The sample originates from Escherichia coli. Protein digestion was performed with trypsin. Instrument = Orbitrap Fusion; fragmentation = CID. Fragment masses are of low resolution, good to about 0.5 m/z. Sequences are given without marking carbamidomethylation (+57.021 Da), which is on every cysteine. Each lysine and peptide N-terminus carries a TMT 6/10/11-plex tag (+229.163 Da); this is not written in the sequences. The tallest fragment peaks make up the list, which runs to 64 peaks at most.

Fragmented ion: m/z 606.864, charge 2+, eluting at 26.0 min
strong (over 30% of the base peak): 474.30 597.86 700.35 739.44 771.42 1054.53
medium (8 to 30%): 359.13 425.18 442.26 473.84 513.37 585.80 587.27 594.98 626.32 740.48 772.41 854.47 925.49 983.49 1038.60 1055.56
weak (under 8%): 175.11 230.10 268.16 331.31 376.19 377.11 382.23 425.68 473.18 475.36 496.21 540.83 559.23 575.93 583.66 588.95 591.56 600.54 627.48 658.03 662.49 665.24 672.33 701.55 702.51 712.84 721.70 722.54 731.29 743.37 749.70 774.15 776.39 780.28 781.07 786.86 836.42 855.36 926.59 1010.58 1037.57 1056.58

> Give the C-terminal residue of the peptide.
Arginine, written R.

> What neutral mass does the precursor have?
It is 1211.713 Da, since (m/z − 1.00728) × 2 gives that value.

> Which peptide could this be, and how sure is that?
EDILAPGLR - 99%

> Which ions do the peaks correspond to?
y1 175.11
y4 442.26
y5 513.37
y6 626.32
y7 739.44
y8 854.47
b1 359.13
b2 474.30
b3 587.27
b4 700.35
b5 771.42
b7 925.49
b8 1038.60
y4-NH3 425.18
y5-NH3 496.21
y8-H2O 836.42
a1 331.31
a3 559.23
a5 743.37
a8 1010.58
parent-H2O 2+ 597.86
b2 iso1 475.36
y6 iso1 627.48
y7 iso1 740.48
b5 iso1 772.41
y8 iso1 855.36
b7 iso1 926.59

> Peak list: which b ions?
b1, b2, b3, b4, b5, b7 and b8.

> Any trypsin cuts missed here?
None present.

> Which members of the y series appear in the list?
y1, y4, y5, y6, y7 and y8.